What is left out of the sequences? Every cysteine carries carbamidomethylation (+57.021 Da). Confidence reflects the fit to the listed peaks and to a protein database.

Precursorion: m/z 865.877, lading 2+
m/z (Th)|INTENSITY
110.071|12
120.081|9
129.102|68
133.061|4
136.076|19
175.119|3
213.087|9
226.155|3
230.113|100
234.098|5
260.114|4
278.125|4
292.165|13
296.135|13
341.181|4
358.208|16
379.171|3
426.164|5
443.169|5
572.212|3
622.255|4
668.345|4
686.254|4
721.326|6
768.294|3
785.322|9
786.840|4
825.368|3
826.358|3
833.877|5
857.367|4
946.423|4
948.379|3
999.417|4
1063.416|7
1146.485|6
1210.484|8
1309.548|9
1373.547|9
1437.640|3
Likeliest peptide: GTHM(+15.99)ENVYDFYKPN [99%]
Elemental formula: C77H107N19O25S | Explained intensity: 79% | Bonds covered: 12 of 13 | Protein's organism: Homo sapiens | Neutral mass: 1729.739 Da | Order not shown by the fragments: G1-T2
Fragment annotation: 230.11 y2; 136.08 immonium Y; 358.21 y3; 296.14 b3; 292.17 int. YK; 110.07 immonium H; 785.32 b7; 1309.55 b11-CH4SO; 120.08 immonium F; 1373.55 b11; 213.09 y2-NH3; 1210.48 b10; 1063.42 b9; 1146.49 b10-CH4SO; 721.33 b7-CH4SO; 426.16 int. YDF; 833.88 precursor-CH4SO++; 443.17 b4; 133.06 y1; 857.37 precursor-NH3++; 278.13 b3-H2O; 999.42 b9-CH4SO; 786.84 y12++; 622.26 b6-CH4SO; 668.35 y5; 341.18 y3-NH3; 946.42 y7; 686.25 b6; 572.21 b5; 226.16 int. KP; 1437.64 b12-CH4SO; 948.38 b8; 768.29 b7-NH3; 379.17 b4-CH4SO

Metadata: The sample is from Homo sapiens. Fragmentation was done with HCD.